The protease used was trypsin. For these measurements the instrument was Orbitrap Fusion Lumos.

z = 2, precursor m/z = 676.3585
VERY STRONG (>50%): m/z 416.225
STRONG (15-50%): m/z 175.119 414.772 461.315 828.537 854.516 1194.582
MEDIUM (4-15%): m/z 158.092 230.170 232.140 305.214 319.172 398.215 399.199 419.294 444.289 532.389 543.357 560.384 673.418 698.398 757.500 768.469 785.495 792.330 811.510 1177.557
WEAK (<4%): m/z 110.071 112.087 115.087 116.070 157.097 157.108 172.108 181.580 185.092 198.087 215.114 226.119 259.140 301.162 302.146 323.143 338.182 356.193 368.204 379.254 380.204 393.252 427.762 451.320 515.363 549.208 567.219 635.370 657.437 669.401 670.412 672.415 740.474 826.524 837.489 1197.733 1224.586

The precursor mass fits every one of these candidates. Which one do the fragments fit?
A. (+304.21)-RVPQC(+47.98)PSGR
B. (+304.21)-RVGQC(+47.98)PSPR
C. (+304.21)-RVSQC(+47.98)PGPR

It's A: (+304.21)-RVPQC(+47.98)PSGR. b and y ions matched in the spectrum: 11 for A, 4 for B and 4 for C.

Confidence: 0.90
Peak labels: y4 416.225, y1 175.119, b1 461.315, y2 232.140, a2 532.389, y4-H2O 398.215, b2-NH3 543.357, y4-NH3 399.199, y3 319.172, a4 757.500, b4 785.495, y1-NH3 158.092, b4-NH3 768.469, y7 792.330, b2 560.384, intact tag 305.214, b4 2+ 393.252, y3-H2O 301.162, int(PS) 185.092, y3-NH3 302.146, imm(R-NH3) 112.087, y5 567.219, y2-NH3 215.114, b3 657.437, y5-H2O 549.208, int(PS-CO) 157.097, y1-H2O 157.108, int(PQ) 226.119